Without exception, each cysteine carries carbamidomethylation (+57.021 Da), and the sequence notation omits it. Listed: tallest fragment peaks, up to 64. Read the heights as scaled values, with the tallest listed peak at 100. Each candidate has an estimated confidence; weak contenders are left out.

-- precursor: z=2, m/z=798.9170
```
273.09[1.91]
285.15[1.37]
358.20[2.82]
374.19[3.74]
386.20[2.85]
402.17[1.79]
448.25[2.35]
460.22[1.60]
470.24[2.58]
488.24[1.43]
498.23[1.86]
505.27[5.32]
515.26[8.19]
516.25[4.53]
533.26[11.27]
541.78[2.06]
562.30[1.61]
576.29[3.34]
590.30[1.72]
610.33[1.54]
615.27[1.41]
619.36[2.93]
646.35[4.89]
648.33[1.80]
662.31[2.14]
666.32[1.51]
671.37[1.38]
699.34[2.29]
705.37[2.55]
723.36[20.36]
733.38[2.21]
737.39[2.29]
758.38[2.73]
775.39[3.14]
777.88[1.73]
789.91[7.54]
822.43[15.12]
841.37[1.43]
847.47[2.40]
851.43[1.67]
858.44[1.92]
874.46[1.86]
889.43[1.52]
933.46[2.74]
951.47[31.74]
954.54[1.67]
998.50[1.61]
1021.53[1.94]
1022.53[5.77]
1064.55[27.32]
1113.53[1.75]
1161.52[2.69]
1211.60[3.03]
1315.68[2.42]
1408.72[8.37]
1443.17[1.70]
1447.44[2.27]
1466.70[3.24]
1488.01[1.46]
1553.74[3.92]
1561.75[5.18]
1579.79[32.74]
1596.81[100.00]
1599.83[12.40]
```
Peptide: IGNTFIEVFQETAK (strong, 90%)
Modifications: none
Formula: C73H113N17O23
Calculated monoisotopic mass: 1595.8195 Da
Precursor mass error: -0.0 ppm
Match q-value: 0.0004
From protein: GMP synthase [glutamine-hydrolyzing] (PDIGIT_LOCUS15412, A0A9W4UW08)
Taxon: Periconia digitata
Cleavage: one end was not made by the enzyme
Order taken from the database: I1-N3, Q10-K14
Peak assignments: 285.15 is b3, 386.20 is b4, 515.26 is b5-18, 516.25 is b5-17, 533.26 is b5, 576.29 is y5, 646.35 is b6, 648.33 is y11-17^2, 705.37 is y6-18, 723.36 is y6, 758.38 is b7-17, 775.39 is b7, 789.91 is precursor-18^2, 822.43 is y7, 874.46 is b8, 933.46 is y8-18, 951.47 is y8, 1021.53 is b9, 1064.55 is y9, 1211.60 is y10, 1408.72 is y12-18, 1466.70 is y13-17, 1596.81 is precursor

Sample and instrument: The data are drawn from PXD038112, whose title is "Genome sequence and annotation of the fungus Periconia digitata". Species of origin: Periconia digitata. Proteins were proteolysed with trypsin. The mass spectrometer used for acquisition was timsTOF Pro.